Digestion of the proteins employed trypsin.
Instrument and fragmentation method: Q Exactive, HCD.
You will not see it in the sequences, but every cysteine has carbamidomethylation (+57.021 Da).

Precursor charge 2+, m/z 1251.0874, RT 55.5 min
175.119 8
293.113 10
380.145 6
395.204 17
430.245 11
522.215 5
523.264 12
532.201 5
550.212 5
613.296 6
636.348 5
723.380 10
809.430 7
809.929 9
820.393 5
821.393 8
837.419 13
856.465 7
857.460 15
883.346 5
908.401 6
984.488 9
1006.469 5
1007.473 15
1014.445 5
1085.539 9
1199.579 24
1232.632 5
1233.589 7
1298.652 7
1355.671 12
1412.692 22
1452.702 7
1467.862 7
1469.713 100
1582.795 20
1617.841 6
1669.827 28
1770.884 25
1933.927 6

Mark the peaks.
* 175.119 = y1 +R
* 395.204 = y3 +GY
* 523.264 = y4 +Q
* 636.348 = y5 +L
* 723.380 = y6 +S
* 837.419 = y7 +N
* 984.488 = y8 +F
* 1085.539 = y9 +T
* 1199.579 = y10 +N
* 1298.652 = y11 +V
* 1355.671 = y12 +G
* 1412.692 = y13 +G
* 1469.713 = y14 +G
* 1582.795 = y15 +I
* 1669.827 = y16 +S
* 1770.884 = y17 +T
* 1933.927 = y18 +Y
* 293.113 = b2 +YE
* 380.145 = b3 +S
* 820.393 = y7-NH3
* 550.212 = b5-H2O
* 1014.445 = b9-H2O

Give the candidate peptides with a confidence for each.
YESTSYTSIGGGVNTFNSLQGYR
Match probability: 99%